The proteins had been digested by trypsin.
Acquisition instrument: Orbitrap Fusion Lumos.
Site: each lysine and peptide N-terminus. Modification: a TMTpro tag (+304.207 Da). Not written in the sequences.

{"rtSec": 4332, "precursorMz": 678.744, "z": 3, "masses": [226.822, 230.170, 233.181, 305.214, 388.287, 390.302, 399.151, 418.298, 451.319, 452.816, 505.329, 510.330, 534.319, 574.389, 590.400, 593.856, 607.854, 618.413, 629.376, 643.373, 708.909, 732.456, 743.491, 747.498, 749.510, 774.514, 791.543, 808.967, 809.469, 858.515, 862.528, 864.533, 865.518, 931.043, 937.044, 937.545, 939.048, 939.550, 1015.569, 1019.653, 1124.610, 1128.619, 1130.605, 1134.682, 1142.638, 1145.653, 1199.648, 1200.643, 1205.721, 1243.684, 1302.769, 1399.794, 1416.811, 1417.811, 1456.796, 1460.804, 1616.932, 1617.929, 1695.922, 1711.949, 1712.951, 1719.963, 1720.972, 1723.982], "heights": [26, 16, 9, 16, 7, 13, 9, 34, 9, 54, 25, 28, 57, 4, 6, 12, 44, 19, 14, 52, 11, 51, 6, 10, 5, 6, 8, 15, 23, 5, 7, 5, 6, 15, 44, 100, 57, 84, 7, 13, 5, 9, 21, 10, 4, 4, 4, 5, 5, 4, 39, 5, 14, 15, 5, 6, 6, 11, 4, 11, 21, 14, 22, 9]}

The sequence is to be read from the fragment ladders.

The precursor is at m/z 678.744, its charge is 3+, and its neutral mass is 2033.210 Da.

From the C-terminus, the y series, with water plus one proton (19.018) as its origin:
y(n) 791.543: +772.525 = an open gap
y(n) 1019.653: +228.110 = a gap, perhaps D + L/I, or E + V, or M + P
y(n) 1134.682: +115.029 = D
y(n) 1205.721: +71.039 = A
y(n) 1302.769: +97.048 = P
y(n) 1416.811: +114.042 = N
y(n) 1616.932: +200.121 = a gap, perhaps L/I + S, or T + V
Last y -> MH+ (whole peptide): 417.29 = L/I with the terminal +304.21

From a start of one proton (1.007), the b ions read from the N-terminal end:
b1 418.298: +417.291 = L/I with the terminal +304.21
b2 505.329: +87.031 = S
b3 618.413: +113.084 = L/I
b4 732.456: +114.043 = N
b(n) 1015.569: +283.113 = a gap, perhaps P + W
b(n) 1130.605: +115.036 = D
b(n) 1243.684: +113.079 = L/I
MH+ minus water minus the last b ion: 772.52 = an open gap

Result: LSLNPADDL(772.525 Da), incomplete where a mass is shown. Leu and Ile weigh the same, so both are written L.

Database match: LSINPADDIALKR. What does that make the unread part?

- ALK(tmtpro)R: calculated 772.524, observed 772.525
Total: 2033.213 Da calculated, 2033.210 Da from the precursor.

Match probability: 99%
Ions assigned:
452.816	y5(2+)
643.373	y9-NH3(2+)
732.456	b4
1302.769	y9
418.298	b1
510.330	y6(2+)
505.329	b2
809.469	y12(2+) iso1
1130.605	b8
618.413	b3
305.214	intact tag
1417.811	y10 iso1
808.967	y12(2+)
1416.811	y10
1019.653	y6
390.302	a1
1617.929	y12 iso1
708.909	y10(2+)
1134.682	y7
399.151	int. PADD
791.543	y4
1015.569	b7
774.514	y4-NH3
1616.932	y12
1205.721	y8
1399.794	y10-NH3
1243.684	b9